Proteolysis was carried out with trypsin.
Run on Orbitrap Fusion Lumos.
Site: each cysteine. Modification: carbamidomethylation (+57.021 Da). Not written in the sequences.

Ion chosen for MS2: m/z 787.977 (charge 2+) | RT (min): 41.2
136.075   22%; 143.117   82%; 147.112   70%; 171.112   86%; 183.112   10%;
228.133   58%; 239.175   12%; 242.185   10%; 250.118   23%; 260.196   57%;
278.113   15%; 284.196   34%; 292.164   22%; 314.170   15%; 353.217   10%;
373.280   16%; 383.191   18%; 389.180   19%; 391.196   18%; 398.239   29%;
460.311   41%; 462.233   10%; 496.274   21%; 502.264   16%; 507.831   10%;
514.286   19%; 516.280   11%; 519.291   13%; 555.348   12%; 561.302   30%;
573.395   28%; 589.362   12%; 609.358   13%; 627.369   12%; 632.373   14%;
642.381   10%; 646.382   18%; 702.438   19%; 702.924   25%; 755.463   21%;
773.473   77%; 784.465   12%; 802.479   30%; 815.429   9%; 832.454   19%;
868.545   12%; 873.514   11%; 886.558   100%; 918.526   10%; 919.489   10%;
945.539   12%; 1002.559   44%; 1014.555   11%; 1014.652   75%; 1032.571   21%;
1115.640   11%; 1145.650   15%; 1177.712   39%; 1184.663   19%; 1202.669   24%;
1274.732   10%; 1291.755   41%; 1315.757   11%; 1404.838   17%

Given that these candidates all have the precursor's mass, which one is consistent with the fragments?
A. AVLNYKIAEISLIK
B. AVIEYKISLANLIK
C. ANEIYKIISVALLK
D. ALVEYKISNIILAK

A
Totals of matched b and y ions: 26 for A, 11 for B, 8 for C and 4 for D.

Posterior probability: 99%
Fragment assignments: y8 at 886.558, b2 at 171.112, a2 at 143.117, y7 at 773.473, y9 at 1014.652, y1 at 147.112, int(LN) at 228.133, y2 at 260.196, b9 at 1002.559, y11 at 1291.755, y4 at 460.311, y10 at 1177.712, b3 at 284.196, b7 at 802.479, b5 at 561.302, b4 at 398.239, y5 at 573.395, y12++ at 702.924, b11 at 1202.669, int(NY-CO) at 250.118, int(YK) at 292.164, Imm-Y at 136.075, y7-H2O at 755.463, b11-H2O at 1184.663, y6 at 702.438, y11++ at 646.382, int(LNY) at 391.196, y12 at 1404.838, y3 at 373.280, int(IAE) at 314.170, int(NY) at 278.113, int(LNYK) at 519.291, y10++ at 589.362, b7-H2O at 784.465, y8-H2O at 868.545, b10 at 1115.640, b8 at 873.514, b12 at 1315.757, y11-NH3 at 1274.732, y9++ at 507.831, y2-H2O at 242.185